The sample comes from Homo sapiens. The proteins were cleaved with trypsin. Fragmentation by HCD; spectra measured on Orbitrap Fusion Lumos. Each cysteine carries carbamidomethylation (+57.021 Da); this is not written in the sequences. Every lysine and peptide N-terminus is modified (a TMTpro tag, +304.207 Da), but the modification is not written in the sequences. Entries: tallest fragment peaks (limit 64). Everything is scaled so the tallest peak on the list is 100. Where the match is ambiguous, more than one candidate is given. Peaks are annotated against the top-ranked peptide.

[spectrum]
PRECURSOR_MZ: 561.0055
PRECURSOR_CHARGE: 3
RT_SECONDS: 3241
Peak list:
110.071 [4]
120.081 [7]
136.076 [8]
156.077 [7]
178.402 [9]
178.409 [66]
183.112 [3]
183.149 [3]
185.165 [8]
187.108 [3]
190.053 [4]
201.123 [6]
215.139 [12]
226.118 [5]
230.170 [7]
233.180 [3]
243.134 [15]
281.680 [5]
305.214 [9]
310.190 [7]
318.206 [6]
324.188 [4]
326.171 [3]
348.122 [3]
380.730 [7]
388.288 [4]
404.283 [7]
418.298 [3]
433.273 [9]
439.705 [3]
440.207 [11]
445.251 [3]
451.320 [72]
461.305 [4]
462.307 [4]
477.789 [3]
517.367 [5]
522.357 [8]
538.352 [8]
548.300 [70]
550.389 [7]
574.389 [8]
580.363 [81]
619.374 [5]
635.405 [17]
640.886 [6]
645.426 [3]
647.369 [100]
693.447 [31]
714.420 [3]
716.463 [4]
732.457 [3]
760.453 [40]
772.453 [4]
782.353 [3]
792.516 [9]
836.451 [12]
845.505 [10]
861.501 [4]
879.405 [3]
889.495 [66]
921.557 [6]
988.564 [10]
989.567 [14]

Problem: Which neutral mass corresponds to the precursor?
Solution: 1679.995 Da = 3 × (m/z − 1.00728).

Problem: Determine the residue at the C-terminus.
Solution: It is lysine (K).

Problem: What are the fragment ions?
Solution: 451.320 -> y(1), 580.363 -> y(2), 693.447 -> y(3), 792.516 -> y(4), 921.557 -> y(5), 433.273 -> b(1), 548.300 -> b(2), 647.369 -> b(3), 760.453 -> b(4), 889.495 -> b(5), 988.564 -> b(6), 281.680 -> y(2)-H2O^2, 619.374 -> a(3), 732.457 -> a(4), 861.501 -> a(5), 215.139 -> int IE-CO, 243.134 -> int IE, 305.214 -> tag ion

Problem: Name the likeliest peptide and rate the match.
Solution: QDVIEVIEK
Reliability: very strong
Could also be: none in contention

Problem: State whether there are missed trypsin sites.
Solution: None were missed.